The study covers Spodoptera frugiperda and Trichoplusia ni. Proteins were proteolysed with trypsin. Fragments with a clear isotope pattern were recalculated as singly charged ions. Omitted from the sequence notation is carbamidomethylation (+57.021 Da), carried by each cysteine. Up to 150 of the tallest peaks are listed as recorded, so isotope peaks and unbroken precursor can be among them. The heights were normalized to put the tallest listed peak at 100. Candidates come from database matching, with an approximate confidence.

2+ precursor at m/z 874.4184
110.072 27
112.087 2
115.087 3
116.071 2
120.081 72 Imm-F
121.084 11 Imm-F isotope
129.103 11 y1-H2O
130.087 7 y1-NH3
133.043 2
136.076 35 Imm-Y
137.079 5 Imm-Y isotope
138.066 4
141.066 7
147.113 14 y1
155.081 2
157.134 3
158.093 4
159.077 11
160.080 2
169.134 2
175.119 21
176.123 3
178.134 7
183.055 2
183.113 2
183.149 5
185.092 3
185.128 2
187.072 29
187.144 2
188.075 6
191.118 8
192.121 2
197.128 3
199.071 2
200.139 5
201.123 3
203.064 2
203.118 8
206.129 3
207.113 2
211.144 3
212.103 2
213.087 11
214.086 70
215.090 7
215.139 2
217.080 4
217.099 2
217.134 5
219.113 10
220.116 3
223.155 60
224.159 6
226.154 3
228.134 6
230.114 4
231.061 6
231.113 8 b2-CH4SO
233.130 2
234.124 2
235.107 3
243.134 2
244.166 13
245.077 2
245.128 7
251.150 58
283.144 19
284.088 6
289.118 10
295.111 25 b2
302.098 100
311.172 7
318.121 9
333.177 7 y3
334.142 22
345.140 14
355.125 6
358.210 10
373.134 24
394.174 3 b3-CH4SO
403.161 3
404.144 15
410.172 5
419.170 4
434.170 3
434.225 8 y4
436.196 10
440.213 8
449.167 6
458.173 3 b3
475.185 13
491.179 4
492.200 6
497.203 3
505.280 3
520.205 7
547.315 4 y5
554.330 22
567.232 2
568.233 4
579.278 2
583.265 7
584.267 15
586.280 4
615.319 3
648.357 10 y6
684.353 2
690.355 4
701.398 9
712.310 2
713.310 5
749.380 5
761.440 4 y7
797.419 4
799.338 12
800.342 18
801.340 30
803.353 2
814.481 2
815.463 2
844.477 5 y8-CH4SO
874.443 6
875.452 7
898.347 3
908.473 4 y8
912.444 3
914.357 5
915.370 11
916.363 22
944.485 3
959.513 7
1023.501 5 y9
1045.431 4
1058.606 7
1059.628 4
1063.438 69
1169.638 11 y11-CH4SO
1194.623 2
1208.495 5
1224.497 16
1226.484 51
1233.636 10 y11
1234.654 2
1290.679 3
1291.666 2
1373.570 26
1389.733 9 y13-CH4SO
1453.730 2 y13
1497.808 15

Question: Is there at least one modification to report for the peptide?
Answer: Yes. Modification entry: oxidation on M2 and oxidation on M8.

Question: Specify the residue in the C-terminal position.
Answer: Lysine, written K.

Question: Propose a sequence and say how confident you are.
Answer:
#1 FM(+15.99)YGPLDM(+15.99)ITLTGEK: secure, 99%